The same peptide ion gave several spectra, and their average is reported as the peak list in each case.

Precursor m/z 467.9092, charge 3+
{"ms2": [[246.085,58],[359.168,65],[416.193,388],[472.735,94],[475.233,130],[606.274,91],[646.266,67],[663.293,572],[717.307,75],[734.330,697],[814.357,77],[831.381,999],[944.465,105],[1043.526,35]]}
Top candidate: GGMIVLPAGMYHR (secure)
Order not fixed by the main ion series: G1-M3, Y11-R13
Annotated peaks: y3 +YHR at 475.233, y4 +M at 606.274, y5 +G at 663.293, y6 +A at 734.330, y7 +P at 831.381, y7++ at 416.193, y8 +L at 944.465, y8++ at 472.735, y9 +V at 1043.526, b3 +GGM at 246.085, b4 +I at 359.168, y5-NH3 at 646.266, y6-NH3 at 717.307, y7-NH3 at 814.357

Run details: Derived from Zea mays. Which fragmentation method? CID.